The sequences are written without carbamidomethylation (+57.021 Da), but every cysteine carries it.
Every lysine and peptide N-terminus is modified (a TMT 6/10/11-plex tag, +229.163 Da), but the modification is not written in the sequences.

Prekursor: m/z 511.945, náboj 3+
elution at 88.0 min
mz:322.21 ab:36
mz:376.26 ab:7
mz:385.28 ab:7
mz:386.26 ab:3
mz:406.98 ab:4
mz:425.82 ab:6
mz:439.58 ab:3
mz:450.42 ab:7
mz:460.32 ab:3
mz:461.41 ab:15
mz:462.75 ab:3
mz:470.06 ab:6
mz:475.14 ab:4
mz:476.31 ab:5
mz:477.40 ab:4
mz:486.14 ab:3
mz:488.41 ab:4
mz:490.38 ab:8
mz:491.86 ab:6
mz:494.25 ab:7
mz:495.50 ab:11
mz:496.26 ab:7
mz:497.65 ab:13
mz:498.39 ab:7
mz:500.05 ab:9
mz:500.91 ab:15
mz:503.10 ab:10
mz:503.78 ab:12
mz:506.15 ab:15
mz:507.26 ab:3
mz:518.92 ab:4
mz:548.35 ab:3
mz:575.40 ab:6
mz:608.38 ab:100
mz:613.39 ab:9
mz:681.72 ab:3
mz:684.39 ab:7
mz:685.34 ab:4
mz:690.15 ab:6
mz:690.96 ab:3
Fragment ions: y3 +PIR (385.28); y4 +I (498.39); y5 +D (613.39); y6 +A (684.39); b6++ (461.41); b2-NH3 (490.38); precursor-H2O+++ (506.15); y6 iso1 (685.34)
Best match: NYQSQADIPIR, probability 0.90
Protein match: Zinc finger protein 638 (ZNF638, Q14966)
Location: 372-382
Species: Homo sapiens
Precursor neutral mass: 1532.813 Da
Stretches of unproven order: N1-Q5, P9-R11

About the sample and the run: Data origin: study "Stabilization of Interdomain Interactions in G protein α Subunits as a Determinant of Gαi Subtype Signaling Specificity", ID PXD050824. Sample from Homo sapiens. Proteins were subjected to digestion with trypsin. Spectra were recorded on Orbitrap Fusion using CID fragmentation. Fragment masses are of low resolution, good to about 0.5 m/z.